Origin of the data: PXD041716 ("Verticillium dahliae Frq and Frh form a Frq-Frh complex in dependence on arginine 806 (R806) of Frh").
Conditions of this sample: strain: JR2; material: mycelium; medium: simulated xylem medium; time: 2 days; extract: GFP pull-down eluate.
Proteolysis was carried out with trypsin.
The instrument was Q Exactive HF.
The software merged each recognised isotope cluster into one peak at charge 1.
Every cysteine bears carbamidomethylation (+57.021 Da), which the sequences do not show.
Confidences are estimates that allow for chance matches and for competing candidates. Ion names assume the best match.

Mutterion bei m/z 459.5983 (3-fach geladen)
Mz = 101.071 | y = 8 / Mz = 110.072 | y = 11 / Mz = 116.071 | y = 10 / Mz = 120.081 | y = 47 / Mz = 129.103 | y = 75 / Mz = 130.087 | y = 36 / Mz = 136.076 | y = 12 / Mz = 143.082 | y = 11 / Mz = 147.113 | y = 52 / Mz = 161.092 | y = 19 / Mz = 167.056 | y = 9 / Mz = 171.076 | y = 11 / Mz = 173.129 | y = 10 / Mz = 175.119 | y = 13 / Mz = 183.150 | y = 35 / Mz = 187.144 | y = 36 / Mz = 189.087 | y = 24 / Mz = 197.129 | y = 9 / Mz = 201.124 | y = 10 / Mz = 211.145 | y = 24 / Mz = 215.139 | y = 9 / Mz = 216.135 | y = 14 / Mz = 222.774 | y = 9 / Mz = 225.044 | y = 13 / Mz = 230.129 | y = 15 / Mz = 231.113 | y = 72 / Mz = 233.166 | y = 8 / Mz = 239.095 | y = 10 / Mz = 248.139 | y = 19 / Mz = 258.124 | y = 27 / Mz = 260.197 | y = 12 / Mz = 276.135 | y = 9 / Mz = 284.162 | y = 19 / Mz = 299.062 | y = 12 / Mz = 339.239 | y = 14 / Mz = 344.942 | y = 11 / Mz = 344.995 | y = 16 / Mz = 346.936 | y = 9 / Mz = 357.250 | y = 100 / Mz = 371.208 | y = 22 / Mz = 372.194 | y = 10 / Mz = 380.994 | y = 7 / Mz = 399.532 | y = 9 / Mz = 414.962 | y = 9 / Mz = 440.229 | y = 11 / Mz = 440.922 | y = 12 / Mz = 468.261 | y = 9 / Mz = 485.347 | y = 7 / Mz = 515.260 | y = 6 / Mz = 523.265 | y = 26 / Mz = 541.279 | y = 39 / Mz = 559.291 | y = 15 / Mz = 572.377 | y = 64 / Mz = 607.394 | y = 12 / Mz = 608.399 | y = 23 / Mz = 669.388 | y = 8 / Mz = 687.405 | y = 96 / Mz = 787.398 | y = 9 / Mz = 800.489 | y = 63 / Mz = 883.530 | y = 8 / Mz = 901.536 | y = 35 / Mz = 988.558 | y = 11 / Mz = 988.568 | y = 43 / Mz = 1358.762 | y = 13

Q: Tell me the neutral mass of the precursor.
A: Neutral mass = 3 × (m/z − 1.00728) = 1375.773 Da.

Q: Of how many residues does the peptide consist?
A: Residue count: 12.

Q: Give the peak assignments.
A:
| m/z | ion |
|---|---|
| 147.113 | y1 +K |
| 260.197 | y2 +I |
| 357.250 | y3 +P |
| 485.347 | y4 +K |
| 572.377 | y5 +S |
| 687.405 | y6 +D |
| 800.489 | y7 +L |
| 901.536 | y8 +T |
| 988.568 | y9 +S |
| 276.135 | b2 +QF |
| 129.103 | y1-H2O |
| 130.087 | y1-NH3 |
| 339.239 | y3-H2O |
| 669.388 | y6-H2O |
| 883.530 | y8-H2O |
| 258.124 | b2-H2O |
| 371.208 | b3-H2O |
| 372.194 | b3-NH3 |
| 787.398 | b7-H2O |
| 101.071 | a1 |
| 248.139 | a2 |
| 161.092 | int ST-CO |
| 171.076 | int ST-H2O |
| 173.129 | int LS-CO |
| 183.150 | int PI-CO |
| 187.144 | int TL-CO |
| 189.087 | int ST |
| 197.129 | int TL-H2O |
| 201.124 | int LS |
| 211.145 | int PI |
| 215.139 | int TL |
| 216.135 | int SK |
| 120.081 | Imm-F |

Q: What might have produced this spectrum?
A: QFLSTLDSKPIK
ID confidence: high, 99%

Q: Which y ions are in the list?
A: y1, y2, y3, y4, y5, y6, y7, y8 and y9.

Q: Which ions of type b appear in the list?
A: b2.